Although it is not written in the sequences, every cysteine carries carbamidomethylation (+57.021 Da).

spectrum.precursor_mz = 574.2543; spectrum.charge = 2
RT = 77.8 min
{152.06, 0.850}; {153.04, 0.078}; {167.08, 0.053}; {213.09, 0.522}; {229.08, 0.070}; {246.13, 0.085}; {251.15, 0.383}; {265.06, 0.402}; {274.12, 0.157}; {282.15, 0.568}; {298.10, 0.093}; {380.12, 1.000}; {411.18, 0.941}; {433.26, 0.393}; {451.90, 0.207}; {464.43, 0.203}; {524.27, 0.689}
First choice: LHCLPFPS(+79.97)P (secure, 99%)
Mods: phosphorylation on S8; Organism: Mus musculus
Identified fragments: {"y3": 380.12, "b3": 411.18, "b4": 524.27, "y3-H3PO4": 282.15, "y2-H2O": 265.06, "b2": 251.15, "internal-CL": 274.12, "internal-HC": 298.10, "internal-CL-CO": 246.13}

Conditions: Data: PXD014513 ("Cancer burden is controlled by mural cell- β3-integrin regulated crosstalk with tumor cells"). Sample source (organism): Mus musculus. Sample details: extract: TiO2 phosphopeptide enrichment. Enzymatic digestion was performed using trypsin. What were the spectra measured on? Q Exactive Plus.